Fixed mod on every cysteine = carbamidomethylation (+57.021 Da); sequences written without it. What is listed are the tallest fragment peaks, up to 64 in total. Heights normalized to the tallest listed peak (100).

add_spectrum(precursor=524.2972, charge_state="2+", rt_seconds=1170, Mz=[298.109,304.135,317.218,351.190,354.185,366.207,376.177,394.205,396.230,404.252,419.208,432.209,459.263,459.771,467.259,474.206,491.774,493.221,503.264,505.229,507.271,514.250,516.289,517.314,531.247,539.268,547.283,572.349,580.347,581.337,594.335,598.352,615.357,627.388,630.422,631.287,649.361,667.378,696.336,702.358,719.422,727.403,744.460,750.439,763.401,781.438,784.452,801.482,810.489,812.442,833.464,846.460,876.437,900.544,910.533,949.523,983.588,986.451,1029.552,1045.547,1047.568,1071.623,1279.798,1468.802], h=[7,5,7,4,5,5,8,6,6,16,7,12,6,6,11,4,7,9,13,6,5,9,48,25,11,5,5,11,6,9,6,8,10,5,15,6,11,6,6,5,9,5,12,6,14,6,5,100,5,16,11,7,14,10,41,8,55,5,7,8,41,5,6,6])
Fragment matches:
- 317.218: y(3)
- 404.252: y(4)
- 630.422: y(6)
- 744.460: y(7)
- 801.482: y(8)
- 900.544: y(9)
- 304.135: b(3)
- 784.452: y(8)-17
- 467.259: b(5)-64
- 580.347: b(6)-64
- 667.378: b(7)-64
First choice: M[Oxidation]VGNLLSLGK
Assignment confidence: 0.99
Molecular formula: C45H82N12O14S | Monoisotopic mass: 1046.5794 Da | Precursor mass error: +0.4 ppm | Intensity explained: 25% | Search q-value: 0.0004 | Protein match: F-box only protein 21 (Fbxo21, Q8VDH1) | Residues whose order the peaks leave open: L8-K10

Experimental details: The sample was taken from Mus musculus. Conditions of this sample: extract: BONCAT-labelled protein enrichment (DBCO beads). Proteolytic enzyme: trypsin. For these measurements the instrument was timsTOF Pro.